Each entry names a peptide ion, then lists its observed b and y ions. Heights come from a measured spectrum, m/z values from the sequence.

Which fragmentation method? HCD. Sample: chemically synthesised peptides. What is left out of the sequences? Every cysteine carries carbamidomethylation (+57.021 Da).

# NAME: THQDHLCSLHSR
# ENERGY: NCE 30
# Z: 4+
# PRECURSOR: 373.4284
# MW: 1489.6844
|| # || mz || intensity || Annotation ||
|| 1 || 175.119 || 0.286 || y1 ||
|| 2 || 200.109 || 0.448 || y3^2 ||
|| 3 || 239.114 || 0.362 || b2 ||
|| 4 || 256.651 || 0.013 || y4^2 ||
|| 5 || 262.151 || 1.000 || y2 ||
|| 6 || 300.167 || 0.059 || y5^2 ||
|| 7 || 310.133 || 0.153 || b5^2 ||
|| 8 || 337.171 || 0.140 || y8^3 ||
|| 9 || 366.675 || 0.075 || b6^2 ||
|| 10 || 367.172 || 0.089 || b3 ||
|| 11 || 375.514 || 0.037 || y9^3 ||
|| 12 || 380.182 || 0.393 || y6^2 ||
|| 13 || 399.210 || 0.948 || y3 ||
|| 14 || 418.200 || 0.019 || y10^3 ||
|| 15 || 436.724 || 0.156 || y7^2 ||
|| 16 || 446.690 || 0.103 || b7^2 ||
|| 17 || 463.886 || 0.113 || y11^3 ||
|| 18 || 482.199 || 0.096 || b4 ||
|| 19 || 490.206 || 0.093 || b8^2 ||
|| 20 || 505.253 || 0.052 || y8^2 ||
|| 21 || 512.294 || 0.212 || y4 ||
|| 22 || 562.767 || 0.017 || y9^2 ||
|| 23 || 599.326 || 0.475 || y5 ||
|| 24 || 619.258 || 0.157 || b5 ||
|| 25 || 732.342 || 0.035 || b6 ||
|| 26 || 759.357 || 0.363 || y6 ||
|| 27 || 872.441 || 0.077 || y7 ||

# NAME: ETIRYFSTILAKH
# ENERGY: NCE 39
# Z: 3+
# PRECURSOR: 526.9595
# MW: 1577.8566
|| # || mz || intensity || Annotation ||
|| 1 || 156.077 || 1.000 || y1 ||
|| 2 || 178.108 || 0.002 || y3^2 ||
|| 3 || 231.098 || 0.021 || b2 ||
|| 4 || 234.650 || 0.034 || y4^2 ||
|| 5 || 284.172 || 0.134 || y2 ||
|| 6 || 291.192 || 0.018 || y5^2 ||
|| 7 || 341.716 || 0.005 || y6^2 ||
|| 8 || 344.182 || 0.003 || b3 ||
|| 9 || 355.209 || 0.150 || y3 ||
|| 10 || 385.232 || 0.003 || y7^2 ||
|| 11 || 405.711 || 0.002 || b6^2 ||
|| 12 || 468.293 || 0.178 || y4 ||
|| 13 || 500.283 || 0.066 || b4 ||
|| 14 || 581.377 || 0.036 || y5 ||
|| 15 || 618.348 || 0.019 || y10^2 ||
|| 16 || 663.346 || 0.038 || b5 ||
|| 17 || 674.890 || 0.004 || y11^2 ||
|| 18 || 682.425 || 0.013 || y6 ||
|| 19 || 725.414 || 0.003 || y12^2 ||
|| 20 || 769.457 || 0.010 || y7 ||
|| 21 || 810.414 || 0.027 || b6 ||
|| 22 || 897.446 || 0.027 || b7 ||
|| 23 || 998.494 || 0.053 || b8 ||
|| 24 || 1111.578 || 0.011 || b9 ||
|| 25 || 1224.662 || 0.002 || b10 ||

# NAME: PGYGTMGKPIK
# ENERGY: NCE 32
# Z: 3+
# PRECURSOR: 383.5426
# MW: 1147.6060
|| # || mz || intensity || Annotation ||
|| 1 || 147.113 || 0.439 || y1 ||
|| 2 || 155.081 || 0.281 || b2 ||
|| 3 || 179.128 || 0.030 || y3^2 ||
|| 4 || 243.176 || 0.005 || y4^2 ||
|| 5 || 260.197 || 0.150 || y2 ||
|| 6 || 271.687 || 0.019 || y5^2 ||
|| 7 || 318.145 || 0.155 || b3 ||
|| 8 || 337.207 || 0.032 || y6^2 ||
|| 9 || 357.250 || 1.000 || y3 ||
|| 10 || 375.166 || 0.199 || b4 ||
|| 11 || 387.731 || 0.036 || y7^2 ||
|| 12 || 416.241 || 0.050 || y8^2 ||
|| 13 || 445.215 || 0.038 || b9^2 ||
|| 14 || 476.214 || 0.135 || b5 ||
|| 15 || 485.345 || 0.060 || y4 ||
|| 16 || 497.773 || 0.028 || y9^2 ||
|| 17 || 526.284 || 0.035 || y10^2 ||
|| 18 || 542.366 || 0.462 || y5 ||
|| 19 || 607.254 || 0.015 || b6 ||
|| 20 || 664.276 || 0.008 || b7 ||
|| 21 || 673.407 || 0.228 || y6 ||
|| 22 || 792.371 || 0.068 || b8 ||
|| 23 || 831.476 || 0.255 || y8 ||

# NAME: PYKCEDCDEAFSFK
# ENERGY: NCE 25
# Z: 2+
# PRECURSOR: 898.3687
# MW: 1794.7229
|| # || mz || intensity || Annotation ||
|| 1 || 261.123 || 0.312 || b2 ||
|| 2 || 294.181 || 0.092 || y2 ||
|| 3 || 381.213 || 0.360 || y3 ||
|| 4 || 389.218 || 0.260 || b3 ||
|| 5 || 528.282 || 0.085 || y4 ||
|| 6 || 678.292 || 0.061 || b5 ||
|| 7 || 728.361 || 0.185 || y6 ||
|| 8 || 768.311 || 1.000 || y12^2 ||
|| 9 || 793.319 || 0.384 || b6 ||
|| 10 || 849.842 || 0.481 || y13^2 ||
|| 11 || 1003.419 || 0.485 || y8 ||
|| 12 || 1068.376 || 0.183 || b8 ||
|| 13 || 1247.489 || 0.225 || y10 ||
|| 14 || 1268.456 || 0.085 || b10 ||
|| 15 || 1407.519 || 0.420 || y11 ||
|| 16 || 1415.524 || 0.096 || b11 ||

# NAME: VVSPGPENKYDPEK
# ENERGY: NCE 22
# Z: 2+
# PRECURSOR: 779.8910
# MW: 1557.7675
|| # || mz || intensity || Annotation ||
|| 1 || 147.113 || 0.003 || y1 ||
|| 2 || 199.144 || 0.009 || b2 ||
|| 3 || 286.176 || 0.009 || b3 ||
|| 4 || 373.208 || 0.045 || y3 ||
|| 5 || 440.250 || 0.002 || b5 ||
|| 6 || 488.235 || 0.001 || y4 ||
|| 7 || 560.269 || 0.002 || y9^2 ||
|| 8 || 588.780 || 0.002 || y10^2 ||
|| 9 || 637.307 || 0.116 || y11^2 ||
|| 10 || 651.298 || 0.002 || y5 ||
|| 11 || 680.823 || 0.109 || y12^2 ||
|| 12 || 706.838 || 0.001 || b13^2 ||
|| 13 || 730.357 || 0.005 || y13^2 ||
|| 14 || 780.389 || 1.000 || b8 ||
|| 15 || 1071.547 || 0.001 || b10 ||
|| 16 || 1119.532 || 0.004 || y9 ||
|| 17 || 1176.553 || 0.004 || y10 ||
|| 18 || 1186.574 || 0.036 || b11 ||
|| 19 || 1273.606 || 0.014 || y11 ||
|| 20 || 1360.638 || 0.007 || y12 ||
|| 21 || 1412.669 || 0.003 || b13 ||

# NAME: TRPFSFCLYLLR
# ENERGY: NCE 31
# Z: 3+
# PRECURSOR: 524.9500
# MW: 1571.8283
|| # || mz || intensity || Annotation ||
|| 1 || 175.119 || 0.339 || y1 ||
|| 2 || 258.156 || 0.093 || b2 ||
|| 3 || 282.679 || 0.039 || y4^2 ||
|| 4 || 288.203 || 0.190 || y2 ||
|| 5 || 368.692 || 0.051 || b6^2 ||
|| 6 || 401.287 || 0.360 || y3 ||
|| 7 || 448.708 || 0.114 || b7^2 ||
|| 8 || 502.277 || 0.061 || b4 ||
|| 9 || 505.250 || 0.073 || b8^2 ||
|| 10 || 564.350 || 1.000 || y4 ||
|| 11 || 589.309 || 0.359 || b5 ||
|| 12 || 677.434 || 0.701 || y5 ||
|| 13 || 736.378 || 0.440 || b6 ||
|| 14 || 837.465 || 0.344 || y6 ||
|| 15 || 896.408 || 0.213 || b7 ||
|| 16 || 984.534 || 0.037 || y7 ||
|| 17 || 1009.492 || 0.100 || b8 ||

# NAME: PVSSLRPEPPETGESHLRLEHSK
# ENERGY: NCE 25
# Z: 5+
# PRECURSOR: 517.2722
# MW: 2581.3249
|| # || mz || intensity || Annotation ||
|| 1 || 147.113 || 0.046 || y1 ||
|| 2 || 197.128 || 0.263 || b2 ||
|| 3 || 234.145 || 0.049 || y2 ||
|| 4 || 284.160 || 0.028 || b3 ||
|| 5 || 320.692 || 0.038 || b6^2 ||
|| 6 || 369.540 || 0.080 || y9^3 ||
|| 7 || 431.562 || 0.130 || y11^3 ||
|| 8 || 433.740 || 0.652 || b8^2 ||
|| 9 || 465.244 || 0.373 || y12^3 ||
|| 10 || 482.267 || 1.000 || b9^2 ||
|| 11 || 508.258 || 0.103 || y13^3 ||
|| 12 || 530.793 || 0.043 || b10^2 ||
|| 13 || 540.609 || 0.086 || y14^3 ||
|| 14 || 553.807 || 0.262 || y9^2 ||
|| 15 || 572.960 || 0.258 || y15^3 ||
|| 16 || 595.314 || 0.570 || b11^2 ||
|| 17 || 613.330 || 0.034 || y5 ||
|| 18 || 618.328 || 0.283 || y10^2 ||
|| 19 || 645.838 || 0.053 || b12^2 ||
|| 20 || 646.839 || 0.811 || y11^2 ||
|| 21 || 648.325 || 0.058 || y17^3 ||
|| 22 || 674.349 || 0.077 || b13^2 ||
|| 23 || 697.363 || 0.992 || y12^2 ||
|| 24 || 738.050 || 0.052 || b20^3 ||
|| 25 || 738.054 || 0.052 || y19^3 ||
|| 26 || 761.884 || 0.169 || y13^2 ||
|| 27 || 767.065 || 0.043 || y20^3 ||
|| 28 || 796.075 || 0.039 || y21^3 ||
|| 29 || 810.410 || 0.153 || y14^2 ||
|| 30 || 866.473 || 0.069 || b8 ||

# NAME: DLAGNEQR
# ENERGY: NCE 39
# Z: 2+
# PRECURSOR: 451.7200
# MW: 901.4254
|| # || mz || intensity || Annotation ||
|| 1 || 175.119 || 1.000 || y1 ||
|| 2 || 229.118 || 0.298 || b2 ||
|| 3 || 303.178 || 0.354 || y2 ||
|| 4 || 546.263 || 0.086 || y4 ||
|| 5 || 603.284 || 0.536 || y5 ||
|| 6 || 674.322 || 0.898 || y6 ||

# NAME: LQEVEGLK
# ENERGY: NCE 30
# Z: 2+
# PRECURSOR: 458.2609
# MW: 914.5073
|| # || mz || intensity || Annotation ||
|| 1 || 147.113 || 0.129 || y1 ||
|| 2 || 242.150 || 0.331 || b2 ||
|| 3 || 260.197 || 0.040 || y2 ||
|| 4 || 273.168 || 0.014 || y5^2 ||
|| 5 || 317.218 || 0.202 || y3 ||
|| 6 || 371.193 || 0.045 || b3 ||
|| 7 || 401.719 || 0.047 || y7^2 ||
|| 8 || 446.261 || 0.155 || y4 ||
|| 9 || 545.329 || 0.202 || y5 ||
|| 10 || 674.372 || 1.000 || y6 ||
|| 11 || 802.430 || 0.290 || y7 ||

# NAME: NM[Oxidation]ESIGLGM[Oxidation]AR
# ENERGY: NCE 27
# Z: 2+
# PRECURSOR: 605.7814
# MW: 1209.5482
|| # || mz || intensity || Annotation ||
|| 1 || 175.119 || 0.032 || y1 ||
|| 2 || 246.156 || 0.044 || y2 ||
|| 3 || 262.086 || 0.491 || b2 ||
|| 4 || 367.205 || 0.009 || y7^2 ||
|| 5 || 391.128 || 0.221 || b3 ||
|| 6 || 393.191 || 0.031 || y3 ||
|| 7 || 450.213 || 0.341 || y4 ||
|| 8 || 475.242 || 0.003 || y9^2 ||
|| 9 || 478.160 || 0.149 || b4 ||
|| 10 || 548.760 || 0.060 || y10^2 ||
|| 11 || 563.297 || 0.127 || y5 ||
|| 12 || 591.244 || 0.025 || b5 ||
|| 13 || 620.318 || 1.000 || y6 ||
|| 14 || 648.266 || 0.030 || b6 ||
|| 15 || 733.403 || 0.290 || y7 ||
|| 16 || 761.350 || 0.022 || b7 ||
|| 17 || 820.435 || 0.417 || y8 ||
|| 18 || 949.477 || 0.480 || y9 ||
|| 19 || 1036.444 || 0.003 || b10 ||
|| 20 || 1096.513 || 0.004 || y10 ||

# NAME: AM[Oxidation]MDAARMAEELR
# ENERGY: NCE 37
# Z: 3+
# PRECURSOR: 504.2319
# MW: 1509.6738
|| # || mz || intensity || Annotation ||
|| 1 || 175.119 || 0.329 || y1 ||
|| 2 || 219.080 || 0.163 || b2 ||
|| 3 || 288.203 || 0.642 || y2 ||
|| 4 || 417.246 || 0.116 || y3 ||
|| 5 || 452.737 || 0.029 || y7^2 ||
|| 6 || 488.256 || 0.084 || y8^2 ||
|| 7 || 523.774 || 0.922 || y9^2 ||
|| 8 || 546.288 || 0.075 || y4 ||
|| 9 || 581.288 || 0.598 || y10^2 ||
|| 10 || 617.325 || 0.140 || y5 ||
|| 11 || 646.808 || 1.000 || y11^2 ||
|| 12 || 720.326 || 0.036 || y12^2 ||
|| 13 || 748.366 || 0.216 || y6 ||